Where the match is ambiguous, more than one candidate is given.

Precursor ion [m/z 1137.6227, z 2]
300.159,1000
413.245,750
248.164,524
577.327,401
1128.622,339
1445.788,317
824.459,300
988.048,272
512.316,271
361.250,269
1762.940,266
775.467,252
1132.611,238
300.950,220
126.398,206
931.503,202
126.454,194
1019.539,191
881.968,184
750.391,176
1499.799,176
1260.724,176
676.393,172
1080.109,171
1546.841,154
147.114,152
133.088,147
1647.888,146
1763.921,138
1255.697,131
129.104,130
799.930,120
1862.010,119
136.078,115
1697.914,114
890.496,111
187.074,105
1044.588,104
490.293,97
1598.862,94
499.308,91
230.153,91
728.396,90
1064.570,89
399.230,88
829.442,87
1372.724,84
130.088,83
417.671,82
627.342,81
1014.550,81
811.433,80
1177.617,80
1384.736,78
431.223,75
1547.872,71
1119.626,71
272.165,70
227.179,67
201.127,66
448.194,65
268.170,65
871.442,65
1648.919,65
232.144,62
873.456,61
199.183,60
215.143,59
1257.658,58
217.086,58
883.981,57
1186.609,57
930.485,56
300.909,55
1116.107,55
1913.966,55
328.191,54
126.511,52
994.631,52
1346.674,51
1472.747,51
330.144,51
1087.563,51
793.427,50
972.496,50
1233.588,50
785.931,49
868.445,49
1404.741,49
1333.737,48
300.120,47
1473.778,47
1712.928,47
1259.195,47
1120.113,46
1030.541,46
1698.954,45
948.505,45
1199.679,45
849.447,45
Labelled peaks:
147.114	y1
248.164	y2
361.250	y3
490.293	y4
577.327	y5
676.393	y6
775.467	y7
890.496	y8
1019.539	y9
1132.611	y10
1260.724	y11
1445.788	y13
1546.841	y14
1647.888	y15
824.459	y15++
1762.940	y16
881.968	y16++
1862.010	y17
931.503	y17++
988.048	y18++
1044.588	y19++
1080.109	y20++
187.074	b2
300.159	b3
413.245	b4
512.316	b5
627.342	b6
728.396	b7
829.442	b8
1255.697	b12
1384.736	b13
750.391	b14++
1598.862	b15
799.930	b15++
1697.914	b16
1064.570	b20++
129.104	y1-H2O
130.088	y1-NH3
230.153	y2-H2O
811.433	b8-H2O
868.445	b9-H2O
883.981	b17-H2O++
948.505	b18-H2O++
272.165	a3
1128.622	precursor-H2O++
199.183	internal IL-CO
215.143	internal IT
217.086	internal DT
227.179	internal IL
328.191	internal LVD
431.223	internal SEIT
Candidates, best first:
1. DAILVDTTGQKIEDVVSEITK - high, 99%
Calculated monoisotopic mass: 2273.2002 Da; Intensity explained: 72%; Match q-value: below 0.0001; Measured neutral mass: 2273.231 Da; Order not shown by the fragments: G9-Q10

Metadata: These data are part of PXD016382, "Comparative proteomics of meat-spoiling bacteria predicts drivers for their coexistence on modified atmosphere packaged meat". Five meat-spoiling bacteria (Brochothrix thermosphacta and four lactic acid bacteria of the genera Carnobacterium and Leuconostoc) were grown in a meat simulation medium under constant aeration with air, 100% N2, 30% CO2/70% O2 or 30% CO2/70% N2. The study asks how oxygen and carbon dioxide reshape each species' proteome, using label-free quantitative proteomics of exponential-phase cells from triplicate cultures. Sample conditions: material: bacterial cells; medium: meat simulation medium; time: exponential growth phase. The sample was digested using trypsin. Setup: Q Exactive HF-X, HCD.